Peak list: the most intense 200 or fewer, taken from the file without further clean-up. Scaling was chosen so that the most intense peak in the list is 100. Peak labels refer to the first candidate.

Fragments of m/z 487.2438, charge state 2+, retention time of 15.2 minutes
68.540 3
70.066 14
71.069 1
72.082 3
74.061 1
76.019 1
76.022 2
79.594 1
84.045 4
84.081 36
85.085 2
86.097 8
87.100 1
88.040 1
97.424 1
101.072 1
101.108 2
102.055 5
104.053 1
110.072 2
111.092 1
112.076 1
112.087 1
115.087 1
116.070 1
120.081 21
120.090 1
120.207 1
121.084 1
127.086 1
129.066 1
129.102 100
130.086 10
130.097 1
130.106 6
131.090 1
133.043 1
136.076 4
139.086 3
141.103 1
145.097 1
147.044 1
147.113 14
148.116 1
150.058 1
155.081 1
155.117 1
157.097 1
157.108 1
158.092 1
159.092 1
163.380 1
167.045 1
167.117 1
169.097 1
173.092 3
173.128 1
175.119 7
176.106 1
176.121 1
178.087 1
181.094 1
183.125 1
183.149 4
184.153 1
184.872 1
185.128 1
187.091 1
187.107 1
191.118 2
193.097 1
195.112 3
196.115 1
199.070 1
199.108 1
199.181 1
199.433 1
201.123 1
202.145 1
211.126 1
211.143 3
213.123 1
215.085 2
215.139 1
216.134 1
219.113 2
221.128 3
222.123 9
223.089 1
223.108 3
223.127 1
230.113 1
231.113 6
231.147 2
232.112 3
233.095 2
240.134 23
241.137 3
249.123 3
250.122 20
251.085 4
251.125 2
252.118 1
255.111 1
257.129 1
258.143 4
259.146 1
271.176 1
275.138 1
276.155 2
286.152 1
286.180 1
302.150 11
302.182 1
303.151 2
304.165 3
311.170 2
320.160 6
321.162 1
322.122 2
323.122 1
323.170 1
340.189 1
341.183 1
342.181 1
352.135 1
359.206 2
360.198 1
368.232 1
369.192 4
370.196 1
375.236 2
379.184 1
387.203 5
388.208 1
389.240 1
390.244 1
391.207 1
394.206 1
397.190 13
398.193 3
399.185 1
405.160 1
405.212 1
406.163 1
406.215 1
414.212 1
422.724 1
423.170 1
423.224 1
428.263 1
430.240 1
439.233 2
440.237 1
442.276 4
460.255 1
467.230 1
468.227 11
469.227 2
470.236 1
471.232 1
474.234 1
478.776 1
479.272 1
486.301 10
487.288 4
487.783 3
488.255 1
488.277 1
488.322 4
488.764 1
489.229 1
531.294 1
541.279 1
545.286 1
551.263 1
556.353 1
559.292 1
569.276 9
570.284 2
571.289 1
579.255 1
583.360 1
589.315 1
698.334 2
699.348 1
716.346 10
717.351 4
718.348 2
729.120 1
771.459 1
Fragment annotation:
y1 +K 147.11
y2 +C 250.12
y3 +F 397.19
y4 +A 468.23
y5 +T 569.28
y6 +F 716.35
y7++ +K 422.72
b2 +EK 258.14
b3 +F 405.21
y1-H2O 129.10
y1-NH3 130.09
y2-H2O 232.11
y2-NH3 233.10
y5-H2O 551.26
y6-H2O 698.33
y7-NH3++ 414.21
b2-H2O 240.13
b3-H2O 387.20
b4-NH3 489.23
b5-H2O 559.29
a1 102.06
internal FTA-H2O 302.15
internal FTA 320.16
internal AFC 322.12
internal TAFC 423.17
internal FTAF 467.23
Imm-T 74.06
Imm-E-H2O 84.05
Imm-K-NH3 84.08
Imm-K 101.11
Imm-F 120.08
Imm-K-NH3 13C 85.09
Imm-F 13C 121.08
y1-H2O 13C 130.11
y1-NH3 13C 131.09
y1 13C 148.12
b2-H2O 13C 241.14
y2 13C 251.13
b2 13C 259.15
internal FTA-H2O 13C 303.15
internal FTA 13C 321.16
internal AFC 13C 323.12
b3-H2O 13C 388.21
y3 13C 398.19
b3 13C 406.22
y7++ 13C 423.22
y4 13C 469.23
y5 13C 570.28
y5 13C2 571.29
y6 13C 717.35
Candidate sequences:
1. EKFTAFCK - 0.99
Molecular formula: C45H68N10O12S
Precursor error: -0.9 ppm
Intensity explained: 65%
Cleavages seen: 7 of 7
Protein match: Prostaglandin-H2 D-isomerase (PTGDS, P41222)
Protein positions: 161-168
Protein's organism: Homo sapiens
Observed mass: 972.473 Da
Order taken from the database: none

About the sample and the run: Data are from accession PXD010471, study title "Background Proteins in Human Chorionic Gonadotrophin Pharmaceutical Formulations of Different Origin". Species sampled: Homo sapiens. Proteins were subjected to digestion with trypsin. Fragment spectra were generated by HCD and measured on Q Exactive.